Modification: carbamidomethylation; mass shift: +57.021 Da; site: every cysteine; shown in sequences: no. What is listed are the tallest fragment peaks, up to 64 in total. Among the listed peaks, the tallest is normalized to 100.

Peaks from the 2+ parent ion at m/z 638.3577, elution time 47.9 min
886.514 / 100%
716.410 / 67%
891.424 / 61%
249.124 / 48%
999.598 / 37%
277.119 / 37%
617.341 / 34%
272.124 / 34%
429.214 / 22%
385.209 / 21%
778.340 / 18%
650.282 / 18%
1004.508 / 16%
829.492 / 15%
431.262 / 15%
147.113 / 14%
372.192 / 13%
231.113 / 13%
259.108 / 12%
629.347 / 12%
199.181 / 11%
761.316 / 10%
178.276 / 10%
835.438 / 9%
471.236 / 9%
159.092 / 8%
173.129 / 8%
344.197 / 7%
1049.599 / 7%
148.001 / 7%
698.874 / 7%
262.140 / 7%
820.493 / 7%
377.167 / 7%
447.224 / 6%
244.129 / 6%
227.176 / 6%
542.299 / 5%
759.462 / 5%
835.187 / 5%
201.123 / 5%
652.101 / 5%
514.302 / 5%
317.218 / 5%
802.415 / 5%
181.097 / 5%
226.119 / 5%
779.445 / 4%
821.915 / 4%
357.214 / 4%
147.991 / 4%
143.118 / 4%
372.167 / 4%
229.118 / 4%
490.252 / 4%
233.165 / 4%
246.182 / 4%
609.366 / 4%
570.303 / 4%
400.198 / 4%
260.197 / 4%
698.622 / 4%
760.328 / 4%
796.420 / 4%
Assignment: EFIGIVWNAVK [near certain]
Modifications: none; Elemental formula: C62H94N14O15; Calculated monoisotopic mass: 1274.7023 Da; Error: -1.1 ppm; Backbone bonds with an ion: 9 of 10; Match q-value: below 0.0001; From protein: Intermembrane lipid transfer protein VPS13B (VPS13B, Q7Z7G8); Location: 1055-1065; Observed mass: 1274.701 Da; Order taken from the database: E1-F2
Peak annotations:
  147.113 y1+
  159.092 Imm-W
  246.182 y2+
  249.124 a2+
  259.108 b2-H2O+
  277.119 b2+
  317.218 y3+
  372.167 int WNA
  372.192 b3-H2O+
  400.198 int VWN
  429.214 b4-H2O+
  431.262 y4+
  447.224 b4+
  471.236 int VWNA
  542.299 b5-H2O+
  617.341 y5+
  716.410 y6+
  829.492 y7+
  886.514 y8+
  999.598 y9+

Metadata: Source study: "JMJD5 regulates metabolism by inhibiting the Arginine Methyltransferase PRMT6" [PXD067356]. The study covers Homo sapiens and Mus musculus. Sample details: genotype: JMJD5 catalytically dead mutant. Digestion: trypsin. Acquisition: HCD on Orbitrap Fusion Lumos.